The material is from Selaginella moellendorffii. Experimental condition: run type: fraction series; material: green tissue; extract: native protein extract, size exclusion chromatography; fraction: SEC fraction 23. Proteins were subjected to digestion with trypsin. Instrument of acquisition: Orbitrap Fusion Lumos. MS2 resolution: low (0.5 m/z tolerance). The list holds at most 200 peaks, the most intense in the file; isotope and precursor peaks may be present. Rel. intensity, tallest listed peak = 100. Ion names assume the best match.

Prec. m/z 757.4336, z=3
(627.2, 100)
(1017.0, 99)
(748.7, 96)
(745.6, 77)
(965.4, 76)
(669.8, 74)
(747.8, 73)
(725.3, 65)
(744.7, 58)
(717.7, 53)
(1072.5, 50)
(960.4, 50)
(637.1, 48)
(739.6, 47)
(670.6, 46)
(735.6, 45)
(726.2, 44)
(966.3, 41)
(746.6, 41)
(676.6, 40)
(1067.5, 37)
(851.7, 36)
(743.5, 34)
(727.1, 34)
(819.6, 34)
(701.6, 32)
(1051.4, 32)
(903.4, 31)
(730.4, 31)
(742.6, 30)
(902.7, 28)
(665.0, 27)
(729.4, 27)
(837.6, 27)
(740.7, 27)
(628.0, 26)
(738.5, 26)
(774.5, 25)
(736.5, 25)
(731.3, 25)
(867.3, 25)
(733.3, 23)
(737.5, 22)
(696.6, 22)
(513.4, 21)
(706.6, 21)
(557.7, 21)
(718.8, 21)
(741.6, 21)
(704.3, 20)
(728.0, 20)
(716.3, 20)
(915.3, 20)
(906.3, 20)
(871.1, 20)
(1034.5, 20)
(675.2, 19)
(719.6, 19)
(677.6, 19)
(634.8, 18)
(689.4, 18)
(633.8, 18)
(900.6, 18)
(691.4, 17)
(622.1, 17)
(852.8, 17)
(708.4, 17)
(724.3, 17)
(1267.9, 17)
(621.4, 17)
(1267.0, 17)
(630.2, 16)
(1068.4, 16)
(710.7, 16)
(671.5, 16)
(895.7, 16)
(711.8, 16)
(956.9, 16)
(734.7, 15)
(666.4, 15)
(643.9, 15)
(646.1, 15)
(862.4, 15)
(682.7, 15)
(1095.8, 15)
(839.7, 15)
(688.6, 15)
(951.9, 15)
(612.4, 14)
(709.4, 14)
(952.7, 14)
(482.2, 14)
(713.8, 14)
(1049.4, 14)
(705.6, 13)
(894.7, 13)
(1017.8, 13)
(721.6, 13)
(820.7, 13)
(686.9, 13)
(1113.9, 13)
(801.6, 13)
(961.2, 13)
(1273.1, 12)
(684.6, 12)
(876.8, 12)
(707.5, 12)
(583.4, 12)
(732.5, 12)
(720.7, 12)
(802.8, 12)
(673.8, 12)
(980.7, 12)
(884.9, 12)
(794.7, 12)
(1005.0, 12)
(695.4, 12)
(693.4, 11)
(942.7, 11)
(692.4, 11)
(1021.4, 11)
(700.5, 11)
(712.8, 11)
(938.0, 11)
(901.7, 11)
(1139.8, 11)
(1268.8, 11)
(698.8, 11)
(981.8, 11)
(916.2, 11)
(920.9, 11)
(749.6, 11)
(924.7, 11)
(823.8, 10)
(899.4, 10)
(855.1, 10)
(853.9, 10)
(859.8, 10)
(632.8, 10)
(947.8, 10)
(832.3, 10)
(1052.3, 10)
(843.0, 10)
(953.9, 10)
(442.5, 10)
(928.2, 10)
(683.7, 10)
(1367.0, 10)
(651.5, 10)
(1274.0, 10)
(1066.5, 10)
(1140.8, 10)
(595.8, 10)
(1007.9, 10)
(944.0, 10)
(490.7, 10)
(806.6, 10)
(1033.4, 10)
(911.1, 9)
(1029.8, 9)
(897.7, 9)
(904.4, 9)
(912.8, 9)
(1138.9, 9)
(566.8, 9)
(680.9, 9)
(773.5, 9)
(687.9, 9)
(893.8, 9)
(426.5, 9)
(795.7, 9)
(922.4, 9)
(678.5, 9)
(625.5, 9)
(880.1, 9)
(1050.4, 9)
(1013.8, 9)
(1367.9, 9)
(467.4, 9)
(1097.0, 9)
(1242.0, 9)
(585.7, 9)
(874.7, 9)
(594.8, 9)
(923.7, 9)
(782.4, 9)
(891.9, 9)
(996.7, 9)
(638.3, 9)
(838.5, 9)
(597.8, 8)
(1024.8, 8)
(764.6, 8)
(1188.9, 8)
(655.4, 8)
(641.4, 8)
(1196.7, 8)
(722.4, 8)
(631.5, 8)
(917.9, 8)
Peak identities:
* 513.4 = y5
* 641.4 = y6 +K
* 851.7 = y8 +PL
* 980.7 = y9 +E
* 717.7 = y13^2+
* 902.7 = y17^2+
* 960.4 = y18^2+ +D
* 1017.0 = y19^2+ +L
* 1067.5 = y20^2+ +T
* 724.3 = b7
* 646.1 = b12^2+
* 852.8 = y8 13C
Proposed peptide: HTLDASVLPLKDEPLKAPAVR - 99%
Modified residues: none | Formula: C102H172N28O30 | Calculated monoisotopic mass: 2269.2794 Da | Intensity explained: 10% | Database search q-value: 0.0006 | Protein: Protein disulfide-isomerase (SELMODRAFT_142613, D8R0G0) | Location: 189-209 | Taxon: Selaginella moellendorffii | Measured neutral mass: 2269.279 Da | Stretches of unproven order: A5-V7, P9-D12, P14-L15, A17-R21